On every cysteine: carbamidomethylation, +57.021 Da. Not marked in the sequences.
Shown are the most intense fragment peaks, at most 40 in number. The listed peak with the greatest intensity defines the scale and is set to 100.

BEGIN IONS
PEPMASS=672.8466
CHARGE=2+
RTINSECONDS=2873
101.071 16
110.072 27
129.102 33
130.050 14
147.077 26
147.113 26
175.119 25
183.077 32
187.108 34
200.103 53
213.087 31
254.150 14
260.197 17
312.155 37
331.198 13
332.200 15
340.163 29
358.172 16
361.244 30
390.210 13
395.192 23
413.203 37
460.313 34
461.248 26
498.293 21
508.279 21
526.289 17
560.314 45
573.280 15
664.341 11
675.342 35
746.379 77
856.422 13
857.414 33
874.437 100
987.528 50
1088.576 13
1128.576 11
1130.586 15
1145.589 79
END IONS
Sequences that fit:
1. AQGTIQADVAQSR - 0.99
Mods: none
Formula: C54H93N19O21
Calculated mass: 1343.6793 Da
Explained intensity: 58%
Bond coverage: 10 of 12
From protein: Acyl-CoA dehydrogenase (DPMN_187919, A0A9D4DPW6)
Position in protein: 307-319
Neutral mass: 1343.679 Da
Ions assigned: y8 874.437, y11 1145.589, y7 746.379, b2 200.103, y9 987.528, y5 560.314, y6 675.342, y8-NH3 857.414, b2-NH3 183.077, b4-H2O 340.163, y4 461.248, y1 175.119, imm(Q) 101.071, b4 358.172, y3 390.210, y8-H2O 856.422, y10 1088.576, p-NH3²⁺ 664.341, y11-NH3 1128.576

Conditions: The sample under study is from Dreissena rostriformis bugensis. Experimental condition: material: digestive gland. The enzyme used for digestion was trypsin. Measured on Q Exactive HF-X.